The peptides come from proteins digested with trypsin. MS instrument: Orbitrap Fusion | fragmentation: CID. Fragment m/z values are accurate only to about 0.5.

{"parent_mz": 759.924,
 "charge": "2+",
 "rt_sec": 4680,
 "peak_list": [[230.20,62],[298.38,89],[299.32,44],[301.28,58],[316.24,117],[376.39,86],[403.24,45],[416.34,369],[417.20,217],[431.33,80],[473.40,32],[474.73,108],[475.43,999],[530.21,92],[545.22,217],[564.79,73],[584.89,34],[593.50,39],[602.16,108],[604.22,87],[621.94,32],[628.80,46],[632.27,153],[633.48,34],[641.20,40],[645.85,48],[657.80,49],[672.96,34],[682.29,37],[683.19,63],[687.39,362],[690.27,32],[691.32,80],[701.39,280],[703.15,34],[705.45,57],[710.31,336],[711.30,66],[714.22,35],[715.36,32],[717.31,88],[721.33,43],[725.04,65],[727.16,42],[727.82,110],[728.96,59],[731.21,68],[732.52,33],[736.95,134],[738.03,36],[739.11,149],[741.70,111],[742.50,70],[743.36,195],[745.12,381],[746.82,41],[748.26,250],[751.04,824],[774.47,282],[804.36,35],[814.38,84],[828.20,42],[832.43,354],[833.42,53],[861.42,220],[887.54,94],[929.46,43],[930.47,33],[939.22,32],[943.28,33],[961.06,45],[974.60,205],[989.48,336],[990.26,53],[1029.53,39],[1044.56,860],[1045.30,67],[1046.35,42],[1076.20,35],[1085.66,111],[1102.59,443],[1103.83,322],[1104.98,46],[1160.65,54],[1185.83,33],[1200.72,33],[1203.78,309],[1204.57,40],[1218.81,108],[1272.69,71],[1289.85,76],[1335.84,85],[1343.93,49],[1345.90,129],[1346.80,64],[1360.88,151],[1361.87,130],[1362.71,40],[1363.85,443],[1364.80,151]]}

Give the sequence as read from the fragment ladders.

Charge 2+ and m/z 759.924 put the neutral mass of the precursor at 1517.833 Da.

With water plus a proton (19.018) as the starting point, the y ladder from the C-terminus reads:
y2 475.43: +456.41 = possibly K(+229.16) + V
y4 687.39: +211.96 = possibly D + P, or L/I + V
y5 774.47: +87.08 = S
y6 887.54: +113.07 = L/I
y7 974.60: +87.06 = S
y9 1218.81: +244.21 = possibly D + E, or F + P, or L/I + M, or M(+15.99) + P
Spacing between the final y ion and MH+: 300.03 = A with the terminal +229.16

The b series goes from the N-terminus, and its starting value is a proton (1.007):
b1 301.28: +300.27 = A with the terminal +229.16
b2 416.34: +115.06 = D
b3 545.22: +128.88 = E
b4 632.27: +87.05 = S
b6 832.43: +200.16 = possibly A + E, or L/I + S, or T + V
b7 929.46: +97.03 = P
b8 1044.56: +115.10 = D
Remainder from the last b ion to MH+ minus water: 456.27 = possibly K(+229.16) + V

Combined: [TMT6plex]-ADESLSPD<gap 456.41>. These steps give only the mass of each gap. L = Leu or Ile.

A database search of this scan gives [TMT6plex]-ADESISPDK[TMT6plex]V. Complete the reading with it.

456.41: K[TMT6plex]V, 456.326 by calculation
Whole peptide: calculated 1517.834 Da, measured 1517.833.

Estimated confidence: 0.99
Peaks accounted for: 475.43: y(2) | 687.39: y(4) | 774.47: y(5) | 887.54: y(6) | 974.60: y(7) | 1218.81: y(9) | 301.28: b(1) | 416.34: b(2) | 545.22: b(3) | 632.27: b(4) | 832.43: b(6) | 929.46: b(7) | 1044.56: b(8) | 701.39: b(9)(2+) | 1085.66: y(8)-18 | 1200.72: y(9)-18 | 814.38: b(6)-18 | 604.22: a(4) | 751.04: prec-18(2+) | 833.42: b(6) 13C | 930.47: b(7) 13C